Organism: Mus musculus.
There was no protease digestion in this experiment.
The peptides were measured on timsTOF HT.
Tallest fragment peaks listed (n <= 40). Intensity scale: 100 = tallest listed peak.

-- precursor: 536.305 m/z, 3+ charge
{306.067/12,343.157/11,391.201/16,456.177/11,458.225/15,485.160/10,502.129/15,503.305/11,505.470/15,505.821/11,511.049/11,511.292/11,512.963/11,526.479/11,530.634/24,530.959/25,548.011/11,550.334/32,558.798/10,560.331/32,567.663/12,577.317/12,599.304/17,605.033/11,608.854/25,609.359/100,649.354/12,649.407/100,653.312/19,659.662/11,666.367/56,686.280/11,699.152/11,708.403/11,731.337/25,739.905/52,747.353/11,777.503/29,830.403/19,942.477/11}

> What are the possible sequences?
KFDPNEVKVVYLR (0.99)

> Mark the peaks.
* 550.334 = y4
* 649.407 = y5
* 777.503 = y6
* 503.305 = y8(2+)
* 560.331 = y9(2+)
* 608.854 = y10(2+)
* 666.367 = y11(2+)
* 739.905 = y12(2+)
* 391.201 = b3
* 731.337 = b6
* 830.403 = b7
* 530.634 = p-NH3(3+)

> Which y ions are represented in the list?
y4, y5, y6, y8, y9, y10, y11 and y12.

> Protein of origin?
Large ribosomal subunit protein uL11 (Rpl12, P35979), residues 4 to 16.